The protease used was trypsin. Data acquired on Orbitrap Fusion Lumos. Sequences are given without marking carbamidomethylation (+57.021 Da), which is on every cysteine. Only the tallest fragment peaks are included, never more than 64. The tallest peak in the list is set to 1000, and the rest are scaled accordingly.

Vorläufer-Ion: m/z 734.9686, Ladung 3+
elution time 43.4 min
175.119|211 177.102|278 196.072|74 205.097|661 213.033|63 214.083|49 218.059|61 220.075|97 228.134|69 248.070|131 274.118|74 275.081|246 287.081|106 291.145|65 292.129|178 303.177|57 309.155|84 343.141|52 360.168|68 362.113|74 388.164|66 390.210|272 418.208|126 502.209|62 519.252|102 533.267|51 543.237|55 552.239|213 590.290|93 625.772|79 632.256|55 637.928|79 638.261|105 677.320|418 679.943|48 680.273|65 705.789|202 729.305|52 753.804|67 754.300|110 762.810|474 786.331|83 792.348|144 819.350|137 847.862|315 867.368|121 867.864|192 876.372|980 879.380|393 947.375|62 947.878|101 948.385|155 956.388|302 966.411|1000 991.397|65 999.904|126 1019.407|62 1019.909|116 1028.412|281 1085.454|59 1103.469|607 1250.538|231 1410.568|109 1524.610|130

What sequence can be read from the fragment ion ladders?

The neutral mass is 2201.884 Da for the 3+ precursor at m/z 734.9686.

We read the y series from the C-terminus, starting from water plus a proton (19.018):
y1 175.119: +156.101 = R
y(n) 303.177: +128.058 = maybe Q, or A + G; order not shown
y(n) 390.210: +87.033 = S
y(n) 519.252: +129.042 = E
y(n) 590.290: +71.038 = A
y(n) 677.320: +87.030 = S
y(n) 792.348: +115.028 = D
y(n) 879.380: +87.032 = S
y(n) 966.411: +87.031 = S
y(n) 1103.469: +137.058 = H
y(n) 1250.538: +147.069 = F
y(n) 1410.568: +160.030 = C(+57.02)
y(n) 1524.610: +114.042 = N
Difference between MH+ and the last y ion: 678.28 = a stretch that the mass alone does not identify

b ions in order from the N-terminus, measured from a proton (1.007):
b2 205.097: +204.090 = maybe F + G; order not shown
b3 292.129: +87.032 = S

Joining the ladders at b 292.129 and y 1524.610: 387.16 = a stretch that the mass alone does not identify

These steps get as far as [gap 204.090]S[gap 387.16]NCFHSSDSAES[gap 128.058]R, leaving the gaps open.

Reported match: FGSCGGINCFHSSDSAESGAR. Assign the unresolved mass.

204.090: FG, 204.090 by calculation
387.16: C[Carbamidomethyl]GGI, 387.158 by calculation
128.058: GA, 128.059 by calculation
The whole peptide comes to 2201.885 Da, against 2201.884 measured.

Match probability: 99%
Fragment matches:
y1 175.119
y3 303.177
y4 390.210
y5 519.252
y6 590.290
y7 677.320
y8 792.348
y9 879.380
y10 966.411
y11 1103.469
y11(2+) 552.239
y12 1250.538
y12(2+) 625.772
y13 1410.568
y13(2+) 705.789
y14 1524.610
y14(2+) 762.810
y15(2+) 819.350
y16(2+) 847.862
y17(2+) 876.372
y18(2+) 956.388
y18(3+) 637.928
y19(2+) 999.904
y20(2+) 1028.412
b2 205.097
b3 292.129
y8-NH3(2+) 388.164
y11-H2O 1085.454
y11-H2O(2+) 543.237
y14-H2O(2+) 753.804
y14-NH3(2+) 754.300
y17-H2O(2+) 867.368
y17-NH3(2+) 867.864
y18-H2O(2+) 947.375
y18-NH3(2+) 947.878
y19-NH3(2+) 991.397
y20-H2O(2+) 1019.407
y20-NH3(2+) 1019.909
b3-H2O 274.118
a2 177.102
int CG 218.059
int SC-CO 220.075
int IN 228.134
int SC 248.070
int NC 275.081
int GSCG 362.113
y18(3+)+i 638.261
y18-NH3(2+)+i 948.385